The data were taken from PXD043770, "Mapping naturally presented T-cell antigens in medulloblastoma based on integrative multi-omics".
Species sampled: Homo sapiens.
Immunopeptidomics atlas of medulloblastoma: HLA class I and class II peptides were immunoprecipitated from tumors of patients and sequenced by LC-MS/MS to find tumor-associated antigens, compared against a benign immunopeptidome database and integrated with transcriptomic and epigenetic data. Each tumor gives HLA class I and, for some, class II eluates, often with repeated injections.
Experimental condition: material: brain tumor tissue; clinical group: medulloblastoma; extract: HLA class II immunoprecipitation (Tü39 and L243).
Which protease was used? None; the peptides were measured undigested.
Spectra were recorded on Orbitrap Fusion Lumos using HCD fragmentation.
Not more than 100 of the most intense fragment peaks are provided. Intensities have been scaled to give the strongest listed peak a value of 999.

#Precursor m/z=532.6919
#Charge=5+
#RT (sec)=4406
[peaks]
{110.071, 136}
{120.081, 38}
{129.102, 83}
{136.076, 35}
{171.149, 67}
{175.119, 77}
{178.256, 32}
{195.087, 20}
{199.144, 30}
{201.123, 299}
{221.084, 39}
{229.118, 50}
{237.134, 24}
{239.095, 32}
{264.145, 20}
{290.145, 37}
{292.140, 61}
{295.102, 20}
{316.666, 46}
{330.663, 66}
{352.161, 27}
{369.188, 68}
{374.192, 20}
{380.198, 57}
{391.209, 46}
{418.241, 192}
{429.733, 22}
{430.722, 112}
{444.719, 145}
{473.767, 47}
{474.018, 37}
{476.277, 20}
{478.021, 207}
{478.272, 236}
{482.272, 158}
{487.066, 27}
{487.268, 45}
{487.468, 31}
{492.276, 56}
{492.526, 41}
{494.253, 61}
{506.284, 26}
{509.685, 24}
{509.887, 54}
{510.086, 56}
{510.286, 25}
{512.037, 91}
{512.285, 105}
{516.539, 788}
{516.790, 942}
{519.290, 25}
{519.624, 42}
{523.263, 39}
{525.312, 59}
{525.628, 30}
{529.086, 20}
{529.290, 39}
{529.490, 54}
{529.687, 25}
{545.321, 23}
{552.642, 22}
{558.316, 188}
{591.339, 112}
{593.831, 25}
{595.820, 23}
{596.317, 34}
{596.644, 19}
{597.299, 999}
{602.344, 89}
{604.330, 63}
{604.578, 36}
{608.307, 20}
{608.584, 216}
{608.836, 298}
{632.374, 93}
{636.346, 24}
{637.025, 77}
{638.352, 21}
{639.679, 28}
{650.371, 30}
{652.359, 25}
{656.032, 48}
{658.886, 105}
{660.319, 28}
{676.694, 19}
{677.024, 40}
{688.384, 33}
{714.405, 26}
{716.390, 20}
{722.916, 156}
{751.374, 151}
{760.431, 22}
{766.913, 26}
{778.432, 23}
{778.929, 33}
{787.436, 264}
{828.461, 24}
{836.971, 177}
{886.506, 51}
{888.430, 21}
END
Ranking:
  DLPRDPGHVVEQLSRSLQTLKDR, probability 99%
Modified residues: none
Monoisotopic mass: 2658.4202 Da
Bond coverage: 18 of 22
Protein: Neuronal pentraxin-2 (NPTX2, P47972)
Residues: 115-137
Protein's organism: Homo sapiens
Neutral mass: 2658.423 Da
Order taken from the database: P3-R4, S14-S16, T19-L20
Fragment matches: 110.071: imm H | 171.149: int(VV-CO) | 175.119: y1 | 195.087: int(GH) | 199.144: int(VV) | 201.123: a2 | 229.118: b2 | 237.134: int(HV) | 290.145: y2 | 292.140: int(PGH) | 369.188: int(PRD) | 391.209: int(PGHV) | 418.241: y3 | 444.719: b8++ | 482.272: b4 | 487.066: y21^5 | 487.268: y21^5 iso1 | 487.468: y21^5 iso2 | 494.253: b9++ | 509.685: y22^5 | 509.887: y22^5 iso1 | 510.086: y22^5 iso2 | 510.286: y22^5 iso3 | 523.263: int(PRDPG) | 529.086: precursor-H2O^5 | 529.290: precursor-NH3^5 | 529.490: precursor-NH3^5 iso1 | 529.687: precursor-NH3^5 iso2 | 558.316: y14+++ | 591.339: y15+++ | 593.831: y10-NH3++ | 596.317: b16+++ | 597.299: b5 | 602.344: y10++ | 608.307: b11++ | 632.374: y5 | 637.025: y16+++ | 650.371: y11-NH3++ | 656.032: y17+++ | 658.886: y11++ | 660.319: int(PRDPGH) | 676.694: b18+++ | 677.024: b18+++ iso1 | 688.384: y18+++ | 714.405: y12-NH3++ | 722.916: y12++ | 751.374: b7 | 760.431: y6 | 778.432: y13-H2O++ | 778.929: y13-NH3++ | 787.436: y13++ | 828.461: y14-NH3++ | 836.971: y14++ | 886.506: y15++ | 888.430: b8